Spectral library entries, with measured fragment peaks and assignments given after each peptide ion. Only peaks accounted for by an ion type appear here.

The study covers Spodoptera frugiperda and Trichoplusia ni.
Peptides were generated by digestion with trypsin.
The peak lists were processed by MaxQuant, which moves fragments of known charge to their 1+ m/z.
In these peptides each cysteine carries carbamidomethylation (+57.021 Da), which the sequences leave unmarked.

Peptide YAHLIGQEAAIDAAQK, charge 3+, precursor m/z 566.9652
129.102 | 3.6 (y1-H2O);
136.076 | 6.9 (imm. Y);
147.113 | 5.4 (y1);
157.134 | 8.4 (AI-CO internal);
185.128 | 3.6 (AI internal);
186.087 | 9.1 (GQ internal);
200.104 | 4.2 (AQ internal);
229.118 | 3.4 (ID internal);
251.150 | 4.4 (HL internal);
257.161 | 7.7 (y2-H2O);
258.108 | 7.9 (QE internal);
258.144 | 10.4 (y2-NH3);
275.171 | 13.3 (y2);
300.155 | 8.2 (AID internal);
329.145 | 4.3 (QEA internal);
346.208 | 14.4 (y3);
371.193 | 8.1 (AAID internal);
372.166 | 26.4 (b3);
386.169 | 5.0 (GQEA internal);
417.247 | 29.2 (y4);
456.732 | 17.1 (b8++);
483.739 | 4.1 (b9-NH3++);
485.251 | 38.0 (b4);
515.249 | 4.6 (y5-NH3);
532.273 | 80.4 (y5);
598.336 | 39.2 (b5);
645.358 | 79.6 (y6);
655.358 | 19.6 (b6);
716.394 | 100.0 (y7);
755.421 | 12.8 (a7);
783.415 | 55.4 (b7);
787.433 | 45.2 (y8);
895.429 | 15.1 (b8-NH3);
898.471 | 3.6 (y9-H2O);
912.458 | 55.3 (b8);
916.475 | 17.5 (y9);
955.501 | 7.4 (a9);
983.494 | 19.8 (b9);
1037.501 | 3.8 (b10-NH3);
1054.529 | 21.7 (b10)
Chance of being right: 0.99

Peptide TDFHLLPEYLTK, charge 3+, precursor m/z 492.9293
120.081 | 39.6 (imm. F);
129.102 | 4.8 (y1-H2O);
130.087 | 3.3 (y1-NH3);
136.075 | 15.9 (imm. Y);
147.112 | 11.1 (y1);
187.145 | 4.2 (LT-CO internal);
189.086 | 3.7 (a2);
199.107 | 3.2 (PE-CO internal);
215.139 | 3.0 (LT internal);
217.081 | 5.3 (b2);
227.103 | 16.8 (PE internal);
248.161 | 24.4 (y2);
251.151 | 3.9 (HL internal);
285.135 | 14.0 (FH internal);
307.653 | 4.5 (b5++);
361.245 | 10.6 (y3);
390.165 | 19.9 (PEY internal);
398.220 | 10.0 (FHL internal);
400.163 | 17.7 (DFH internal);
473.215 | 5.2 (a4);
501.210 | 44.4 (b4);
503.250 | 10.8 (LPEY internal);
513.249 | 12.5 (DFHL internal);
524.307 | 22.3 (y4);
596.290 | 4.4 (b5-H2O);
614.290 | 40.9 (b5);
622.341 | 13.5 (y10-NH3++);
653.352 | 15.1 (y5);
699.383 | 17.7 (a6);
727.380 | 15.5 (b6);
732.391 | 5.1 (y6-H2O);
750.405 | 100.0 (y6);
863.490 | 10.1 (y7);
976.574 | 11.3 (y8)
Chance of being right: 0.99

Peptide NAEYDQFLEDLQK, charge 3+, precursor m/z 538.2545
120.081 | 89.2 (imm. F);
129.103 | 18.8 (y1-H2O);
130.087 | 4.6 (y1-NH3);
136.076 | 9.5 (imm. Y);
147.112 | 8.3 (y1);
158.092 | 22.2 (a2);
186.088 | 30.4 (b2);
243.135 | 5.3 (y4-H2O++);
257.163 | 7.9 (y2-H2O);
258.144 | 17.8 (y2-NH3);
275.172 | 10.1 (y2);
315.130 | 32.5 (b3);
358.163 | 18.0 (LED internal);
388.256 | 9.9 (y3);
407.157 | 9.5 (YDQ internal);
408.139 | 8.6 (EYD internal);
478.197 | 5.8 (b4);
503.286 | 35.9 (y4);
593.215 | 7.1 (b5);
614.316 | 8.8 (y5-H2O);
632.325 | 100.0 (y5);
704.250 | 6.2 (b6-NH3);
721.282 | 6.4 (b6);
745.414 | 95.1 (y6);
851.335 | 9.8 (b7-NH3);
868.344 | 7.1 (b7);
892.477 | 29.8 (y7)
Chance of being right: 0.99

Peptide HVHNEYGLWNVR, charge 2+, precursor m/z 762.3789
175.119 | 1.8 (y1);
209.140 | 26.2 (a2);
237.135 | 17.5 (b2);
252.110 | 5.6 (HN internal);
356.183 | 13.6 (b3-H2O);
574.316 | 1.0 (y4);
617.279 | 1.6 (b5);
635.805 | 2.0 (y10-NH3++);
744.415 | 7.3 (y6);
753.373 | 1.3 (p-H2O++);
907.482 | 14.3 (y7);
1036.523 | 14.4 (y8);
1133.548 | 1.8 (y9-NH3);
1150.569 | 43.1 (y9);
1270.604 | 1.6 (y10-NH3);
1287.623 | 100.0 (y10)
Chance of being right: 0.99

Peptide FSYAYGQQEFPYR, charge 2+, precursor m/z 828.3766
120.080 | 11.1 (imm. F);
136.076 | 62.8 (imm. Y);
175.118 | 12.2 (y1);
207.112 | 14.6 (a2);
235.109 | 9.9 (b2);
380.161 | 27.3 (b3-H2O);
398.170 | 8.4 (b3);
435.238 | 35.9 (y3);
582.304 | 24.2 (y4);
711.344 | 11.1 (y5);
839.401 | 12.5 (y6);
1024.483 | 100.0 (y8);
1187.541 | 83.0 (y9);
1258.581 | 40.3 (y10)
Chance of being right: 0.99